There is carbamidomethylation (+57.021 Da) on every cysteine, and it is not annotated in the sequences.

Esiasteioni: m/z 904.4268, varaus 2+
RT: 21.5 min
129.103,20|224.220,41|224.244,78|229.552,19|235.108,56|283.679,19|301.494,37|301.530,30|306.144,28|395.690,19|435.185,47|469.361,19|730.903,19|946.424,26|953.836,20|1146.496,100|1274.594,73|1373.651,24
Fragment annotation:
| m/z | ion |
|---|---|
| 946.42 | y7 |
| 1146.50 | y9 +AE |
| 1274.59 | y10 +K |
| 1373.65 | y11 +V |
| 235.11 | b2 +YA |
| 306.14 | b3 +A |
| 435.19 | b4 +E |
Hits:
1. YAAEVKAEEQEQEQR, 90%
Precursor error: +0.3 ppm
Share of listed intensity explained: 52%
Bonds covered: 6 of 14
Neutral mass: 1806.839 Da
Residues the ladder does not order: Y1-A2, A7-E8, E9-R15

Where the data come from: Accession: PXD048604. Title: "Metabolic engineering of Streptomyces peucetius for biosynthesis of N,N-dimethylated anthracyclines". This sample is of Streptomyces peucetius subsp. caesius origin. Enzymatic digestion was performed using trypsin. Instrument and fragmentation method: Q Exactive HF, HCD.